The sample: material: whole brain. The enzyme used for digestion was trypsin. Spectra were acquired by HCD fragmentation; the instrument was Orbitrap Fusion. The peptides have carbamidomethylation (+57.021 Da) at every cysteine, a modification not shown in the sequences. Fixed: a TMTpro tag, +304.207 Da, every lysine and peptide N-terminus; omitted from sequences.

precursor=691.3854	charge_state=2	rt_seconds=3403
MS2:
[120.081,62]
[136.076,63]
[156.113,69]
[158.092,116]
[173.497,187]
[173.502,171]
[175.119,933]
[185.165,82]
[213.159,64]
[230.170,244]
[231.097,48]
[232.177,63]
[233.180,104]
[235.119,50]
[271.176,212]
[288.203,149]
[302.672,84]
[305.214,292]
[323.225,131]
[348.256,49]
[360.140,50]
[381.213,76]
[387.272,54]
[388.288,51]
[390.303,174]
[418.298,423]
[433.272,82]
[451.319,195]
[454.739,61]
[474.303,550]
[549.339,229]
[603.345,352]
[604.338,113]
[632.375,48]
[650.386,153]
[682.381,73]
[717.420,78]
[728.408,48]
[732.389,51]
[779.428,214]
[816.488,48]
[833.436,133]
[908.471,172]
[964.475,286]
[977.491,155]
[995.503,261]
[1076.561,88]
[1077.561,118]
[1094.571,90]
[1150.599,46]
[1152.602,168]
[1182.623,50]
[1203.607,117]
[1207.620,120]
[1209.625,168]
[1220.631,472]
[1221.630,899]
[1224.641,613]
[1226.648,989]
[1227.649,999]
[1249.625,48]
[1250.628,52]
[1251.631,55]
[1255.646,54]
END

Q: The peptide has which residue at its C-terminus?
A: R, arginine.

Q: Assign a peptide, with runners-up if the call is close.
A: LMTEESVIR
Confidence in the match: near certain

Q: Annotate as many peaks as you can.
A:
175.119 → y1
474.303 → y4
418.298 → b1
603.345 → y5
305.214 → whole tag
964.475 → y8
995.503 → b6
549.339 → b2
779.428 → b4
271.176 → y2-17
390.303 → a1
908.471 → b5
977.491 → b6-18
650.386 → b3
288.203 → y2
833.436 → y7
1077.561 → b7-18 13C
158.092 → y1-17
1094.571 → b7
1076.561 → b7-18
682.381 → parent-18^2
387.272 → y3
732.389 → y6
360.140 → internal TEE
632.375 → b3-18

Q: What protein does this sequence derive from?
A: Ethylmalonyl-CoA decarboxylase (Echdc1, Q6AYG5), residues 165 to 173.

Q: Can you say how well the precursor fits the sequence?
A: The m/z calculates to 691.3876, so the error is -3.3 ppm.

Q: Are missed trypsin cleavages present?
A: None were missed.

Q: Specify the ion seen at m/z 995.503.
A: The signal at m/z 995.503 is annotated b6: the first 6 residues (LMTEES), charge 1+.